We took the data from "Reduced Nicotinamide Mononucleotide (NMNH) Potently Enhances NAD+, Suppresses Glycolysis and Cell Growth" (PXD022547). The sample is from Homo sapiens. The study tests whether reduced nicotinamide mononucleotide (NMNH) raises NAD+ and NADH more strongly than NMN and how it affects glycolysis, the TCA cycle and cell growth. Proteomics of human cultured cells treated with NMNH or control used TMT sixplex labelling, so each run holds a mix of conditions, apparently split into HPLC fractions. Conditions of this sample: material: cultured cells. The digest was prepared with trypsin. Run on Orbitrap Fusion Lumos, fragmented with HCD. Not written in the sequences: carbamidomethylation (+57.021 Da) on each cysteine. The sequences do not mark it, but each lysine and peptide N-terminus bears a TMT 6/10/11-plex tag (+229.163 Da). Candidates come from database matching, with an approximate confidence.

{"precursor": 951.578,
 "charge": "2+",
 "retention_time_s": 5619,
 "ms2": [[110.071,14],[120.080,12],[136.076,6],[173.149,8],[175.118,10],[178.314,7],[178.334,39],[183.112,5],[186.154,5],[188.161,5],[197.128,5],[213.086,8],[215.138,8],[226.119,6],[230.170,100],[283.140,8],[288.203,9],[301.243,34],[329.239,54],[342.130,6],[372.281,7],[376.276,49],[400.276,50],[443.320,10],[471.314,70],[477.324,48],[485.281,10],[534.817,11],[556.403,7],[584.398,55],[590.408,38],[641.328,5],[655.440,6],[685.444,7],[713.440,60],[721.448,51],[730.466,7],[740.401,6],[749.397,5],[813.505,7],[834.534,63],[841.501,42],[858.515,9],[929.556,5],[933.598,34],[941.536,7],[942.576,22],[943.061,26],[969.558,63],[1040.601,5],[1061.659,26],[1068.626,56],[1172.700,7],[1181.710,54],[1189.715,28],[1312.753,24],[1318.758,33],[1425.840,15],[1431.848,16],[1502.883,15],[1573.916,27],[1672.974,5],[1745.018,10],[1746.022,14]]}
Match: VAALEQQVLMLTK (very high, 99%)
Modifications: only the fixed ones; Molecular formula: C80[13C]8H154N18[15N]2O23S; Monoisotopic mass: 1901.1426 Da; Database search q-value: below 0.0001; Observed mass: 1901.141 Da; Order taken from the database: none
Matched peaks: 376.276 = y1 | 477.324 = y2 | 590.408 = y3 | 721.448 = y4 | 834.534 = y5 | 933.598 = y6 | 1061.659 = y7 | 1189.715 = y8 | 1318.758 = y9 | 1431.848 = y10 | 1502.883 = y11 | 1573.916 = y12 | 329.239 = b1 | 400.276 = b2 | 471.314 = b3 | 584.398 = b4 | 713.440 = b5 | 841.501 = b6 | 969.558 = b7 | 1068.626 = b8 | 1181.710 = b9 | 1312.753 = b10 | 1425.840 = b11 | 1172.700 = y8-NH3 | 301.243 = a1 | 372.281 = a2 | 443.320 = a3 | 556.403 = a4 | 685.444 = a5 | 813.505 = a6 | 942.576 = p-H2O++ | 943.061 = p-NH3++ | 197.128 = int(LT-H2O) | 215.138 = int(LT) | 230.170 = intact tag